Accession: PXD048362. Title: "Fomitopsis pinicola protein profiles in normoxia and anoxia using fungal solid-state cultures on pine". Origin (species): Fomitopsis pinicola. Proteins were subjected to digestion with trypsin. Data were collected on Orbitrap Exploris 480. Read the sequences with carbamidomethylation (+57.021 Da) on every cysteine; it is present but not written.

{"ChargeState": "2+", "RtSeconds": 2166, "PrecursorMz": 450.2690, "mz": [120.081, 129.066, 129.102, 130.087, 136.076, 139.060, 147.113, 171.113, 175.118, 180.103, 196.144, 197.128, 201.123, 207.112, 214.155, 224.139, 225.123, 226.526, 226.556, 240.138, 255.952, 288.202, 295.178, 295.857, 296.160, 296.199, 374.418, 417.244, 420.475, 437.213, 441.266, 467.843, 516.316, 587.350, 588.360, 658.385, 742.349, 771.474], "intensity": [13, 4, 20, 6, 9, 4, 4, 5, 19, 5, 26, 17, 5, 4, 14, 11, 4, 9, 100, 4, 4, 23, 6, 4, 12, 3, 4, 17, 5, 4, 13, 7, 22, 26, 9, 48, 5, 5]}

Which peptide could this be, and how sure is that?
1. QLAAVELR, probability 99%

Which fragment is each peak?
int(AV) at 171.113 | y1 at 175.118 | a2 at 214.155 | b2-H2O at 224.139 | b2-NH3 at 225.123 | y2 at 288.202 | b3-H2O at 295.178 | b3-NH3 at 296.160 | y3 at 417.244 | prec-H2O²⁺ at 441.266 | y4 at 516.316 | y5 at 587.350 | y6 at 658.385 | y7 at 771.474

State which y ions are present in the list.
y1, y2, y3, y4, y5, y6 and y7.